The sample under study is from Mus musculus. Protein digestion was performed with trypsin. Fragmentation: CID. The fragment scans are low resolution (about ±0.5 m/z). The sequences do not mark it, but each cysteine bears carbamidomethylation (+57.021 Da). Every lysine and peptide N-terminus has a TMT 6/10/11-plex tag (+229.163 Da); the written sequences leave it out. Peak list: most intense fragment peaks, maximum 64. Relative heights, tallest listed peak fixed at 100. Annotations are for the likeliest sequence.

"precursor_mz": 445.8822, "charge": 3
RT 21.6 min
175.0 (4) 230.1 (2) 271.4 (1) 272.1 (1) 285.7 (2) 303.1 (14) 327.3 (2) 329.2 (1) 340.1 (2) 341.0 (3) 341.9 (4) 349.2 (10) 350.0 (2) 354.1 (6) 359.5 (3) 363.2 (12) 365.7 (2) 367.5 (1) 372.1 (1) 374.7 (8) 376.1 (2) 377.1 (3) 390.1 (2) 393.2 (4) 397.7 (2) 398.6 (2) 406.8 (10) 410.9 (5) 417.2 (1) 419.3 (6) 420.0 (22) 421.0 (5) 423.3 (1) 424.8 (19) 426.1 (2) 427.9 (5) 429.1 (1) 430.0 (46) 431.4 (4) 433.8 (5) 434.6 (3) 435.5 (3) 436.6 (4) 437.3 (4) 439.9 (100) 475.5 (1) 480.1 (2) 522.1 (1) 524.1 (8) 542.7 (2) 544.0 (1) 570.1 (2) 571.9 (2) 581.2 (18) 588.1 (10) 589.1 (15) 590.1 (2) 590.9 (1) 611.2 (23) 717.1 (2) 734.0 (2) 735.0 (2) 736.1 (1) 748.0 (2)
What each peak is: 175.0 y1, 377.1 y3, 524.1 y4, 611.2 y5, 374.7 y6 2+, 588.1 b3, 363.2 b4 2+, 406.8 b5 2+, 581.2 b8 2+, 439.9 prec-H2O 3+
Top hit: CPTHSFSDR (99%)
Chemical formula: C53[13C]4H87N16[15N]O18S
Theoretical neutral mass: 1334.6240 Da
Precursor mass error: +0.6 ppm
Bonds covered: 5 of 8
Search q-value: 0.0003
From protein: Ephrin type-A receptor 7 (Epha7, Q61772)
Protein positions: 296-304
Protein's organism: Mus musculus
Measured neutral mass: 1334.625 Da
Order not fixed by the main ion series: C1-T3, S7-D8